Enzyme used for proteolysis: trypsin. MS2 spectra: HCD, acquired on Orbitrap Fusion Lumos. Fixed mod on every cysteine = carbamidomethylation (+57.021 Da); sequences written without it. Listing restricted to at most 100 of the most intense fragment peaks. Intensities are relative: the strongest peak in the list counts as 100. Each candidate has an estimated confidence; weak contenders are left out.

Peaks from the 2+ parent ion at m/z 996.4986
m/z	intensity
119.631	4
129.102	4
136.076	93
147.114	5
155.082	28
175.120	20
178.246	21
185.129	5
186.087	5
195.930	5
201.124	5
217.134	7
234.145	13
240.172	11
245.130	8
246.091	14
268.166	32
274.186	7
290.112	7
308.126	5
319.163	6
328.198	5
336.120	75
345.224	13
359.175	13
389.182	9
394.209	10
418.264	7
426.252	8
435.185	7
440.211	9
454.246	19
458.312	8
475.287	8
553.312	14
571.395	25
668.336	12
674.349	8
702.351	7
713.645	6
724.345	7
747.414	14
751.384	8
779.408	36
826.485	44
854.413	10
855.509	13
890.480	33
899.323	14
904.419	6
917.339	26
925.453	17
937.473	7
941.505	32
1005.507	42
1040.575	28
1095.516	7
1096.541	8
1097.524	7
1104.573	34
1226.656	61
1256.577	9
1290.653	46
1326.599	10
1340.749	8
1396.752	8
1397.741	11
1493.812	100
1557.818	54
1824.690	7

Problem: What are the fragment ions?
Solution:
175.120,y1 +R
274.186,y2 +V
345.224,y3 +A
458.312,y4 +L
571.395,y5 +I
890.480,y8 +GM(ox)D
1005.507,y9 +D
1104.573,y10 +V
1290.653,y11 +W
1557.818,y14 +PGI
779.408,y14^2+
336.120,b3 +GDY
435.185,b4 +V
702.351,b7 +PGI
328.198,y3-NH3
826.485,y8-CH4SO
941.505,y9-CH4SO
1040.575,y10-CH4SO
1226.656,y11-CH4SO
1493.812,y14-CH4SO
747.414,y14-CH4SO^2+
308.126,a3
674.349,a7
155.082,internal PG
185.129,internal LA
268.166,internal PGI
454.246,internal PGIW
553.312,internal PGIWV
136.076,immonium Y

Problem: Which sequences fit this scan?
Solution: GDYVPGIWVDGM(ox)DILAVR (0.99)

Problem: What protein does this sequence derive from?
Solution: Probable pyruvate dehydrogenase E1 component subunit alpha, mitochondrial (pdha-1, P52899), residues 240 to 257.

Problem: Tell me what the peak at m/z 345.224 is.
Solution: Assignment for m/z 345.224: y3, i.e. the last 3 residues (AVR), charge 1+.

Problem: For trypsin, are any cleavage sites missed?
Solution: No site was missed.